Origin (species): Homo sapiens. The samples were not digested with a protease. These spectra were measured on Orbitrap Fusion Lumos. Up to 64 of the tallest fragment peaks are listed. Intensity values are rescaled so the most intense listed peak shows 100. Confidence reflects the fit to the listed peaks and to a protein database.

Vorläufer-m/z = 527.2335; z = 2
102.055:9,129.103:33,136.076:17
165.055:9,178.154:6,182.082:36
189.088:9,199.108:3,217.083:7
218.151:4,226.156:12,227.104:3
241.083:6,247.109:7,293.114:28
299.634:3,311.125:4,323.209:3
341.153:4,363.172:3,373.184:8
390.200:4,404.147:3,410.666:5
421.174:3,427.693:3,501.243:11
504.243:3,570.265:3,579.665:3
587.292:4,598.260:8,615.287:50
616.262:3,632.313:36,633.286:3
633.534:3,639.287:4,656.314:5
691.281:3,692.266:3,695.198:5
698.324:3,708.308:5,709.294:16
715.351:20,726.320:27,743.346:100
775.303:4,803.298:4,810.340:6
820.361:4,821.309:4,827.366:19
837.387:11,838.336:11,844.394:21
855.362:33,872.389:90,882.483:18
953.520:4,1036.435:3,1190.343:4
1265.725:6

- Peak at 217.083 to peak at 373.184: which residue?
  That is a gap of 156.101, so it matches arginine (R) (residue mass 156.101).

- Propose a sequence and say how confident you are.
  #1 SERQNQEY (firm)

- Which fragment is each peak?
  102.055 -> imm(E); 136.076 -> imm(Y); 182.082 -> y1; 189.088 -> a2; 217.083 -> b2; 293.114 -> y2-18; 299.634 -> b5-17^2+; 311.125 -> y2; 363.172 -> b6-18^2+; 373.184 -> b3; 421.174 -> y3-18; 427.693 -> b7-18^2+; 501.243 -> b4; 587.292 -> a5; 598.260 -> b5-17; 615.287 -> b5; 715.351 -> a6; 726.320 -> b6-17; 743.346 -> b6; 820.361 -> y6-17; 837.387 -> y6; 844.394 -> a7; 855.362 -> b7-17; 872.389 -> b7

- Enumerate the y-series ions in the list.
  y1, y2 and y6.

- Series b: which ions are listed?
  b2, b3, b4, b5, b6 and b7.

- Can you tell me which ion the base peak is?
  m/z 743.346 is assigned as b6, that is, the first 6 residues (SERQNQ), charge 1+.

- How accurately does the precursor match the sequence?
  Error in ppm: +0.1 (calculated m/z 527.2334).